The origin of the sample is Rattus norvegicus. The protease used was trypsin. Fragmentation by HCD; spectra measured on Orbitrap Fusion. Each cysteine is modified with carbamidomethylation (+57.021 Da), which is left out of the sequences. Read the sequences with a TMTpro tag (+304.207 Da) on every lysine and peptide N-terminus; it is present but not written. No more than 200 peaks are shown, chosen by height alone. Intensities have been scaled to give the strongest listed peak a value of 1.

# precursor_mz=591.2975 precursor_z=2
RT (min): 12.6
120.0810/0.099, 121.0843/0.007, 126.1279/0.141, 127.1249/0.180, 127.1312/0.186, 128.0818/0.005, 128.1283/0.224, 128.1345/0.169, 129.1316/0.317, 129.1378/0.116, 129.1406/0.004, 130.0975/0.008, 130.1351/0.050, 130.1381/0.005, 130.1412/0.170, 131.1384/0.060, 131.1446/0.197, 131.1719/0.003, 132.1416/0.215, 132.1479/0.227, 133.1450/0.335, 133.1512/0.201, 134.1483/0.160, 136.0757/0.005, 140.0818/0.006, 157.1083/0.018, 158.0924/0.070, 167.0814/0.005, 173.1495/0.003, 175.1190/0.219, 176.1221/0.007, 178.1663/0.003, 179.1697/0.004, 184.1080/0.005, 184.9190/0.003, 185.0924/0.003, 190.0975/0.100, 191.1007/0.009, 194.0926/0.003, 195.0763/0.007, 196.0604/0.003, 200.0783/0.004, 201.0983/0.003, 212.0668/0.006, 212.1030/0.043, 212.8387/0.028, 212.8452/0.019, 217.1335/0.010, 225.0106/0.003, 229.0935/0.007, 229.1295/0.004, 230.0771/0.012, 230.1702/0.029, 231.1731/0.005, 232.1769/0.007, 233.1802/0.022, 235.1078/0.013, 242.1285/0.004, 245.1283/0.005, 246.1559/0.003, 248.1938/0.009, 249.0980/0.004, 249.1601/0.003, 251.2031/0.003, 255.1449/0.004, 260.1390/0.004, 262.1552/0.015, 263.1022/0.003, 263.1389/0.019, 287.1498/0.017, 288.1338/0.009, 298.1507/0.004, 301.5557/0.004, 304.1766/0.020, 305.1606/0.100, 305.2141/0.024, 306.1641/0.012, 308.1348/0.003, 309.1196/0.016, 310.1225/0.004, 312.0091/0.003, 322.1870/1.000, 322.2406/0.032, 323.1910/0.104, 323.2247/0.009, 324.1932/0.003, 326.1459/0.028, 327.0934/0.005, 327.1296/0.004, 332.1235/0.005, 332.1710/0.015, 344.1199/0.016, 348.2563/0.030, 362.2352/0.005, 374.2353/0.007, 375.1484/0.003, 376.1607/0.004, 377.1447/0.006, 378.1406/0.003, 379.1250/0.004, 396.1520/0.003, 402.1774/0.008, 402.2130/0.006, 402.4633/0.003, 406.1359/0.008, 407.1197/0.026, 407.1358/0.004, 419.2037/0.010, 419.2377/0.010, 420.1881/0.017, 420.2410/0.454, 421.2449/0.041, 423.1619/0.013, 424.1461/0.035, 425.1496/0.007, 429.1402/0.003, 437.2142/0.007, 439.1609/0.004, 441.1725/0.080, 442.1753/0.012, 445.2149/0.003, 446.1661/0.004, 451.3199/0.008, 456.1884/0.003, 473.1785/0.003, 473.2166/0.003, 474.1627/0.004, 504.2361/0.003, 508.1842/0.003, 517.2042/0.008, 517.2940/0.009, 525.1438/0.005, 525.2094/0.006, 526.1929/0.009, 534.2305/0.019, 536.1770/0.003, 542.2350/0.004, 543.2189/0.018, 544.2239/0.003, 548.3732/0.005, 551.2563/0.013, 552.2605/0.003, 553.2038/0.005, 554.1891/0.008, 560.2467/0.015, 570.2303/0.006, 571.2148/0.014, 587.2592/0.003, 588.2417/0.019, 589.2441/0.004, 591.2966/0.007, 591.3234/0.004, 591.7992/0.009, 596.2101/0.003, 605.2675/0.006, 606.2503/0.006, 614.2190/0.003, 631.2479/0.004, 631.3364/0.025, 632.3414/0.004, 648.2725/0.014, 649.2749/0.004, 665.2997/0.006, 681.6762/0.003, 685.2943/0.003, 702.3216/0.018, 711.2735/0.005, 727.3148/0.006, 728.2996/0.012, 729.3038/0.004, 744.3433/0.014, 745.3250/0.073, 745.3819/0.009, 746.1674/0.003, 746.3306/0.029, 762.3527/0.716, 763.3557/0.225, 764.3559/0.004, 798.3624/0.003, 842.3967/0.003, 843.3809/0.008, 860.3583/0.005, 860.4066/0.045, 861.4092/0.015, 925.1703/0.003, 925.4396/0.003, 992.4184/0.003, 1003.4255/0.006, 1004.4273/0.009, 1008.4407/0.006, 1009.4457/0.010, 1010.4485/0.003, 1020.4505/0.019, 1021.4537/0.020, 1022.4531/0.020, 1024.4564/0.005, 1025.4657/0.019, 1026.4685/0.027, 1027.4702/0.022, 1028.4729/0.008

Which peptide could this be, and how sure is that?
DPNNDFR 95%

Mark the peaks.
175.12: y1
322.19: y2
437.21: y3
551.26: y4
665.30: y5
762.35: y6
420.24: b1
517.29: b2
631.34: b3
745.38: b4
860.41: b5
157.11: y1-H2O
158.09: y1-NH3
304.18: y2-H2O
305.16: y2-NH3
419.20: y3-H2O
420.19: y3-NH3
534.23: y4-NH3
648.27: y5-NH3
744.34: y6-H2O
745.33: y6-NH3
842.40: b5-H2O
843.38: b5-NH3
591.30: precursor²⁺
184.11: PN-CO internal
201.10: NN-CO internal
212.10: PN internal
229.09: NN internal
230.08: ND internal
235.11: DF-CO internal
263.10: DF internal
326.15: PNN internal
344.12: NND internal
377.14: NDF internal
441.17: PNND internal
588.24: PNNDF internal
120.08: immonium F
305.21: whole tag
126.13: tag reporter
127.12: tag reporter
127.13: tag reporter
128.13: tag reporter
128.13: tag reporter
129.13: tag reporter
129.14: tag reporter
129.14: tag reporter
130.14: tag reporter
130.14: tag reporter
130.14: tag reporter
131.14: tag reporter
131.14: tag reporter
132.14: tag reporter
132.15: tag reporter
133.15: tag reporter
133.15: tag reporter
134.15: tag reporter
121.08: immonium F+i
176.12: y1+i
306.16: y2-NH3+i
323.19: y2+i
324.19: y2+2i
421.24: b1+i
442.18: PNND internal+i
552.26: y4+i
589.24: PNNDF internal+i
591.80: precursor²⁺+i
632.34: b3+i
649.27: y5-NH3+i
746.33: y6-NH3+i
763.36: y6+i
764.36: y6+2i
861.41: b5+i